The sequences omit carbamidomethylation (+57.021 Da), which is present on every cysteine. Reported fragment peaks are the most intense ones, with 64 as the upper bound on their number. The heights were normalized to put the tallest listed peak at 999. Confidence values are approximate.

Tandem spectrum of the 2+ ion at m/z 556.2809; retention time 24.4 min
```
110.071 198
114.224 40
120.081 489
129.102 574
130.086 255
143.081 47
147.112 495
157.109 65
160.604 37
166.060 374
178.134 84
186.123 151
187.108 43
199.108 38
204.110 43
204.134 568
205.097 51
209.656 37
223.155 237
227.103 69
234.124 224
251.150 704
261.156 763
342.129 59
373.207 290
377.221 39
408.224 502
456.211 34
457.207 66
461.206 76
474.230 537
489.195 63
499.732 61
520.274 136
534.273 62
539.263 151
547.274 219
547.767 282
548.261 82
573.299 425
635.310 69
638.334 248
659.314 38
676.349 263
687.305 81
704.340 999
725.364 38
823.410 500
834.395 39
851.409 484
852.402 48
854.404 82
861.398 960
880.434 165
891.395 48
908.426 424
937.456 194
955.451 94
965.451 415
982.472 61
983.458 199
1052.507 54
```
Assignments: {"120.081": "imm(F)", "129.102": "y1-H2O", "130.086": "y1-NH3", "147.112": "y1", "186.123": "y2-H2O", "187.108": "y2-NH3", "204.134": "y2", "205.097": "int. FG", "261.156": "y3", "408.224": "y4", "457.207": "b4-NH3", "474.230": "b4", "539.263": "y5", "547.274": "precursor-H2O²⁺", "547.767": "precursor-NH3²⁺", "573.299": "b5", "638.334": "y6", "676.349": "a6", "704.340": "b6", "823.410": "a7", "851.409": "b7", "854.404": "y8", "880.434": "a8", "891.395": "b8-NH3", "908.426": "b8", "937.456": "a9", "955.451": "y9", "965.451": "b9"}
Possible sequences:
#1 RTTDVMFGGK (0.99)
Mods: none; Calculated mass: 1110.5492 Da; Bonds covered: 8 of 9; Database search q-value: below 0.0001; Protein match: S-adenosylhomocysteine hydrolase-like protein 1 (AHCYL1, O43865); Position in protein: 303-312; Neutral mass: 1110.547 Da; Order taken from the database: T3-D4

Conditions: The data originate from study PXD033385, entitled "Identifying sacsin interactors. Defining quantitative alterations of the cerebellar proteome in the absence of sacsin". The study covers Homo sapiens and Mus musculus. Conditions of this sample: strain: C57BL/6; material: cerebellum; genotype: Sacs knockout; extract: whole tissue lysate (8 M urea); method: Orbitrap Exploris 480. The peptides result from digestion with trypsin. The fragments were produced by HCD.